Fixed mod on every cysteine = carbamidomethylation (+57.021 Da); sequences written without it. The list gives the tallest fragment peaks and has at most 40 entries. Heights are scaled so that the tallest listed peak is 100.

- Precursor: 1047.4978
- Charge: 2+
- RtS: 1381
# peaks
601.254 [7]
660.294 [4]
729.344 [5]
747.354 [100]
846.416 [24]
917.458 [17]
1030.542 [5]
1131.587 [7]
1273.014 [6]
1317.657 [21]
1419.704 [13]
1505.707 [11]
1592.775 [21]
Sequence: TQGSGASSTGETLAVPTEASDK 90%
Calculated monoisotopic mass: 2092.9760 Da
Precursor error: +2.4 ppm
Matched intensity: 83%
Measured neutral mass: 2092.981 Da
Cleavage: one end was not made by the enzyme
Stretches of unproven order: T1-A6, S7-T9, G10-E11, P16-K22
Ion assignments:
y7: 747.354
y8: 846.416
y9: 917.458
y10: 1030.542
y11: 1131.587
y13: 1317.657
y16: 1592.775
y7-H2O: 729.344

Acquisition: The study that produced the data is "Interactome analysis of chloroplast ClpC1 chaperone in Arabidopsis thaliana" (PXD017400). The sample was prepared from Arabidopsis thaliana. Recorded for this sample: material: rosette leaf, StrepTactin affinity eluate. Digestion: trypsin. Instrument = Q Exactive.